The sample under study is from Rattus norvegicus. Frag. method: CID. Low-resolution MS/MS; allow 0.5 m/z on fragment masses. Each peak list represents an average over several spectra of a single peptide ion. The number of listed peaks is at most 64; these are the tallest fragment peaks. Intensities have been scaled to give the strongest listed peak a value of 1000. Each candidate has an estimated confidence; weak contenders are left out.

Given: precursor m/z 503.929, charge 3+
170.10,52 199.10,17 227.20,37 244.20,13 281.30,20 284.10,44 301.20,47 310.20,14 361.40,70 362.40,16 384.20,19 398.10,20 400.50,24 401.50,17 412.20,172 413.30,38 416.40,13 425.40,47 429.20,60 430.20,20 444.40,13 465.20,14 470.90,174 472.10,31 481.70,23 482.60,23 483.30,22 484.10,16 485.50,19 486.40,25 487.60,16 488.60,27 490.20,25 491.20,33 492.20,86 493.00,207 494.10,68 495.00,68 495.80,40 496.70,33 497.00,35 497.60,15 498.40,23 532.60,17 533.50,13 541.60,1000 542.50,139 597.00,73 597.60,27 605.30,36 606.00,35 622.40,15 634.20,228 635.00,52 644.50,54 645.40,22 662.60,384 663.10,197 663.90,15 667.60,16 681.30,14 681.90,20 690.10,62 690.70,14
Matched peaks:
- 541.60: y9^2+
- 662.60: y12^2+
- 634.20: y11^2+
- 493.00: y8^2+
- 412.20: b4-17
- 429.20: b4
- 644.50: y5
- 301.20: b3
- 413.30: b4-17 iso1
- 645.40: y5 iso1
- 430.20: b4 iso1
Candidate peptides:
- WGGQPPSRPFPQR, confident, 99%
Explained intensity: 53%; Cleavages seen: 6 of 12; From protein: Asialoglycoprotein receptor 2 (Asgr2, P08290); Protein's organism: Rattus norvegicus; Order not fixed by the main ion series: P6-R8, P9-R13